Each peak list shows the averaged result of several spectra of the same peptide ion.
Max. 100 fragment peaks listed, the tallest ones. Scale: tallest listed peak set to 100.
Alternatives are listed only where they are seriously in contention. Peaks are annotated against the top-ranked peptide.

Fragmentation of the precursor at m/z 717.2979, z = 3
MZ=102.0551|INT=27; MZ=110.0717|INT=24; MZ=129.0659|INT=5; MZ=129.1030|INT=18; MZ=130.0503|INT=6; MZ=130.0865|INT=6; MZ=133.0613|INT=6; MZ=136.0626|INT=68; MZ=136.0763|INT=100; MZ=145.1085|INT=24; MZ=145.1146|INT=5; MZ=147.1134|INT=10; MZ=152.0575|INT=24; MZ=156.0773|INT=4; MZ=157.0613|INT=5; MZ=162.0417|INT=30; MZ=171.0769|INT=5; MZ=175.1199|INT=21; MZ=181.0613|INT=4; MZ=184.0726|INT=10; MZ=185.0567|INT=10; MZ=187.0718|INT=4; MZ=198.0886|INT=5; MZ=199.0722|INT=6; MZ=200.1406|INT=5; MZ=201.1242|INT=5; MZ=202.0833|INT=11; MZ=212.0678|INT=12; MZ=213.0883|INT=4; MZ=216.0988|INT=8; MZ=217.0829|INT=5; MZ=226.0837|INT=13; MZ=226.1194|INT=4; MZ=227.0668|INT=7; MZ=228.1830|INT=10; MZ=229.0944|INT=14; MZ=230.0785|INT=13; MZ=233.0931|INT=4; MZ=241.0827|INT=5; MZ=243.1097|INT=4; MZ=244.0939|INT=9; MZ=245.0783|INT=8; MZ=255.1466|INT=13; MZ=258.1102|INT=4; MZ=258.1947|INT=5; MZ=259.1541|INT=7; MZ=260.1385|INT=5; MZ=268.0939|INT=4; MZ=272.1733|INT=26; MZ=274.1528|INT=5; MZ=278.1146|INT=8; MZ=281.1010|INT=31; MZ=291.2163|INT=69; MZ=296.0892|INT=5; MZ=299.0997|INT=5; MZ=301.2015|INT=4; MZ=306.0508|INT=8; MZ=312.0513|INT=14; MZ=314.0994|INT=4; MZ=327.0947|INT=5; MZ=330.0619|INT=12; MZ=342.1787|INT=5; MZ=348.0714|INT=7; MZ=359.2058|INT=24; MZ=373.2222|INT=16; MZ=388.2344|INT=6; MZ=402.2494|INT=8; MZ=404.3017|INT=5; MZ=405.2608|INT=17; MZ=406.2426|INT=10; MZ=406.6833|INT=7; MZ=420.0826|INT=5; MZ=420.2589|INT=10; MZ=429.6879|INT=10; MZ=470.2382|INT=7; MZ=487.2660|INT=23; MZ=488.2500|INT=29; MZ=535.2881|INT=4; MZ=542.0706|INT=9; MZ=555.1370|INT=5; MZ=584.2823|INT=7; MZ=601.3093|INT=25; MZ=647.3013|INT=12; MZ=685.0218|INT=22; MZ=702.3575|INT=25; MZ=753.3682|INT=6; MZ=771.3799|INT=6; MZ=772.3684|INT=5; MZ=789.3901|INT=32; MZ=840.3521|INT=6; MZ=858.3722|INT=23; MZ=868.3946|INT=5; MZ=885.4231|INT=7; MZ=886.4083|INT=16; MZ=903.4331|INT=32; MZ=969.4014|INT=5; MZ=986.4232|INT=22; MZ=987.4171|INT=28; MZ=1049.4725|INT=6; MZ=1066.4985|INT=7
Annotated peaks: 136.0763 is imm(Y), 903.4331 is y8, 789.3901 is y7, 102.0551 is imm(E), 272.1733 is y2, 601.3093 is y5, 702.3575 is y6, 145.1085 is intact tag, 359.2058 is y3, 487.2660 is b3, 986.4232 is b8-H3PO4, 175.1199 is y1, 886.4083 is y8-NH3, 373.2222 is b2, 255.1466 is y2-NH3, 584.2823 is y5-NH3, 1066.4985 is y9, 885.4231 is y8-H2O, 470.2382 is b3-NH3, 1049.4725 is y9-NH3, 771.3799 is y7-H2O, 772.3684 is y7-NH3, 258.1947 is b1, 342.1787 is y3-NH3
Putative peptide: [+144.1021]-IDNGES[+79.9663]DEYNSTNQSPR
Conf.: near certain, 99%
Modifications: an iTRAQ 4-plex tag on the N-terminus and phosphorylation on S6; Elemental formula: C80[13C]3H129N25[15N]O39P; Monoisotopic mass: 2148.8719 Da; Intensity explained: 37%; Backbone bonds with an ion: 11 of 16; Order not fixed by the main ion series: G4-E8, N13-Q14

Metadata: The sample was sourced from Plasmodium falciparum. The spectra were recorded with HCD fragmentation.